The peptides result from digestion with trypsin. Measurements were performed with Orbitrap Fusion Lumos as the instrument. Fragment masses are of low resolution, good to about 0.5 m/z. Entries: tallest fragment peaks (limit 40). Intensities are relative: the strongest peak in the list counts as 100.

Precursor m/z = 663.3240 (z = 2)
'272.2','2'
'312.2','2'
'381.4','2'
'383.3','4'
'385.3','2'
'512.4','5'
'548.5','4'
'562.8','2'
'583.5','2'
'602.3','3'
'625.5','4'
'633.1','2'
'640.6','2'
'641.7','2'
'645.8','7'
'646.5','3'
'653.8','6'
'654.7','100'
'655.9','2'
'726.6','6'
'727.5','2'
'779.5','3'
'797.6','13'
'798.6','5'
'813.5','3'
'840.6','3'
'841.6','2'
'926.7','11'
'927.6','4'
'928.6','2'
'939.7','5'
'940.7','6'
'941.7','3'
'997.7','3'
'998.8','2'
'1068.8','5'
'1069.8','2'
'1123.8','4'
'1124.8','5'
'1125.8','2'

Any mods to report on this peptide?
Nope.

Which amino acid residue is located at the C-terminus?
K, lysine.

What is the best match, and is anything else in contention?
QEAAEATLMAYK
P(correct): 99%
Other possibilities: n/a

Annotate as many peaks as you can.
precursor-18^2 at 654.7; y7 at 797.6; y8 at 926.7; y6 at 726.6; y10 at 1068.8; y7 iso1 at 798.6; y5 at 625.5; b4-17 at 383.3; y7-18 at 779.5; y9 at 997.7; y6 iso1 at 727.5; y3 at 381.4; y10 iso1 at 1069.8; b3-17 at 312.2; y9 iso1 at 998.8